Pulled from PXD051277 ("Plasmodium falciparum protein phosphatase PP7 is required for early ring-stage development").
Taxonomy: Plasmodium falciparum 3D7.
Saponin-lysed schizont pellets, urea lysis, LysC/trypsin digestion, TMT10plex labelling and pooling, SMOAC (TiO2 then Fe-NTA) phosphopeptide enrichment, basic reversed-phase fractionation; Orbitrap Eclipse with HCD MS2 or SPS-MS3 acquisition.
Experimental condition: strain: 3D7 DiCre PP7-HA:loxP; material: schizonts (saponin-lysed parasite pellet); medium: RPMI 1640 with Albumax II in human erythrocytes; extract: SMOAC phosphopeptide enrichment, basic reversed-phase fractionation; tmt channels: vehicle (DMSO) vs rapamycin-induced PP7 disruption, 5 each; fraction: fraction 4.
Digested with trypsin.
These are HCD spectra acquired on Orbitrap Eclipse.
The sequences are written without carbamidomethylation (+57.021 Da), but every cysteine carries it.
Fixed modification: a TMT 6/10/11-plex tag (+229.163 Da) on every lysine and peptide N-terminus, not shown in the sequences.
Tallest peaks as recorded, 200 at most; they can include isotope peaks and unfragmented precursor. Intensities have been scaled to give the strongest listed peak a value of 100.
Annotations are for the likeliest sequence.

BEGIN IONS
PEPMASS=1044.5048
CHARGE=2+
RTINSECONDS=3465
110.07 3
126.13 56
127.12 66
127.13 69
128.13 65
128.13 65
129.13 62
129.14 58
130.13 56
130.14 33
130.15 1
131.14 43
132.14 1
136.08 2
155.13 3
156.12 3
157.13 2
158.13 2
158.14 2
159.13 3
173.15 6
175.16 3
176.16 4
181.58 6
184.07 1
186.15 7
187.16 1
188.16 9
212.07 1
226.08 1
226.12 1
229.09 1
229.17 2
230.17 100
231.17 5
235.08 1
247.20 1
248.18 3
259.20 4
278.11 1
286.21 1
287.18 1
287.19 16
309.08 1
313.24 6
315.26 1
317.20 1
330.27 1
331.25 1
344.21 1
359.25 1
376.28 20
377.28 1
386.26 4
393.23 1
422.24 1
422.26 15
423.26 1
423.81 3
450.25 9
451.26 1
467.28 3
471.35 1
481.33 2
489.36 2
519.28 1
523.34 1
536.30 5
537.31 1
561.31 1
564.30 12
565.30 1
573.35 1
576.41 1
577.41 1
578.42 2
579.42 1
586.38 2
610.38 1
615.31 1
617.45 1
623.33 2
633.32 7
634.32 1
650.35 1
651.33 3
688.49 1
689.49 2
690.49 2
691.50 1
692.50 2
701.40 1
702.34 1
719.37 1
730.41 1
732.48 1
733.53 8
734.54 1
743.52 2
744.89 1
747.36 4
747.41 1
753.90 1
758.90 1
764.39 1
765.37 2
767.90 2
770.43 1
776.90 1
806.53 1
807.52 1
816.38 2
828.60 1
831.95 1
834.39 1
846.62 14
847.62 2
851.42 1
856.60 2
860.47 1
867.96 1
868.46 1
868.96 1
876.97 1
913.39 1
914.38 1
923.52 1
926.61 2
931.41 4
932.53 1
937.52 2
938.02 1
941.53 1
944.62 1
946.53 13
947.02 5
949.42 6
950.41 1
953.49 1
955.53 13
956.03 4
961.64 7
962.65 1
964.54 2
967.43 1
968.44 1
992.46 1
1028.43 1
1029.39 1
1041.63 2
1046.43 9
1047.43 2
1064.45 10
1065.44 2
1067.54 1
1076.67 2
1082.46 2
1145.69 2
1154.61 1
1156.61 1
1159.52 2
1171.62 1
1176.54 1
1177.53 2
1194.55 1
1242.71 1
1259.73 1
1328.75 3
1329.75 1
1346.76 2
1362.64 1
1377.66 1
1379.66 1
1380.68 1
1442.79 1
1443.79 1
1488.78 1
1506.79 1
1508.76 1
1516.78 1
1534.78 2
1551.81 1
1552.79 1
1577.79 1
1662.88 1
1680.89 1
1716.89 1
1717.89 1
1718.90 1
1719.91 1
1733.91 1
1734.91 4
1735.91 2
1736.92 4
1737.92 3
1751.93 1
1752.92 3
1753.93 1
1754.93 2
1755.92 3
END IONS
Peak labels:
ion	m/z
tag ion	230.17
reporter ion	127.13
reporter ion	127.12
reporter ion	128.13
reporter ion	128.13
reporter ion	129.13
reporter ion	129.14
reporter ion	126.13
reporter ion	130.13
reporter ion	131.14
reporter ion	130.14
y1	376.28
b1	287.19
a2	422.26
y3	846.62
b3	564.30
b2	450.25
y2	733.53
y4	961.64
b4-H3PO4	633.32
a3	536.30
tag ion 13C	231.17
b5-H3PO4	747.36
a1	259.20
Y immonium	136.08
y6-H3PO4	1145.69
y5	1076.67
int(DIK)	586.38
y3 13C	847.62
y1 13C	377.28
y7-H3PO4	1259.73
reporter ion 13C	132.14
y4 13C	962.65
y2 13C	734.54
b4-H3PO4 13C	634.32
y1-NH3	359.25
reporter ion	130.15
b2 13C	451.26
b7-H3PO4	1029.39
a3 13C	537.31
y6-H3PO4^2	573.35
y4-NH3	944.62
int(DDIK)	701.40
b3 13C	565.30
y3-H2O	828.60
a2 13C	423.26
Possible identities: {"GYNS[+79.9663]NS[+79.9663]DDIKK": 0.99}
Monoisotopic mass: 2086.9946 Da
Error: +0.2 ppm
Bonds covered: 8 of 10
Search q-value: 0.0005
Source protein: Putative E3 ubiquitin-protein ligase protein PFF1365c (PFF1365c, C6KTB7)
Protein's organism: Plasmodium falciparum
Precursor neutral mass: 2086.995 Da
Order not shown by the fragments: S4-S6